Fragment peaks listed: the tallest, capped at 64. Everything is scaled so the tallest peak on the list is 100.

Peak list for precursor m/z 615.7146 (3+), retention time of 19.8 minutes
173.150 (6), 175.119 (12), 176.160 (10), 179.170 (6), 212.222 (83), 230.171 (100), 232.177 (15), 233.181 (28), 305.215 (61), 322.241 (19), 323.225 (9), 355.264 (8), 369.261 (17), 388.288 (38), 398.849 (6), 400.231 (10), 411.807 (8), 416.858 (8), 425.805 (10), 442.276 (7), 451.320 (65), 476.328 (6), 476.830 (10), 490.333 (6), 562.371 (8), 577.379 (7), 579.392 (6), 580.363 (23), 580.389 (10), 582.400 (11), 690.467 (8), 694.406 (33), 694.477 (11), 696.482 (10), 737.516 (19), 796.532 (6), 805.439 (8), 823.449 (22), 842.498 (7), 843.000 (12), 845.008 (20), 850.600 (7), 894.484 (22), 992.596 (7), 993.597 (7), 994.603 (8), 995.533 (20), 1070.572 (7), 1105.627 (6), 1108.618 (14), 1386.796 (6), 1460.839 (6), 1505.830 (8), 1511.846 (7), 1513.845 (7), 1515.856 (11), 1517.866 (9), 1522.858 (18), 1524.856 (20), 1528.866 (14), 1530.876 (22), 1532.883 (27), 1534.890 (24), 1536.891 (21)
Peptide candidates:
#1 [TMTpro]-K[TMTpro]LTAENEK[TMTpro] (prob. 99%)
PTMs: a TMTpro tag on the N-terminus, a TMTpro tag on K1 and a TMTpro tag on K8 | Chemical formula: C63[13C]21H144N14[15N]6O24 | Theoretical neutral mass: 1844.1189 Da | Cleavages seen: 7 of 7 | Organism: Rattus norvegicus | Precursor neutral mass: 1844.122 Da | Order not fixed by the main ion series: none
Explained peaks: y1 451.320 | whole tag 305.215 | y3 694.406 | y2 580.363 | y5 894.484 | y4 823.449 | y6 995.533 | b1 737.516 | b1^2 369.261 | y7 1108.618 | b2^2 425.805 | y4-H2O 805.439 | b2 850.600 | b3^2 476.328

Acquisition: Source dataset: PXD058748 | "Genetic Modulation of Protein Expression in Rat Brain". The sample comes from Rattus norvegicus. Proteolysis was carried out with trypsin. MS instrument: Orbitrap Fusion | fragmentation: HCD.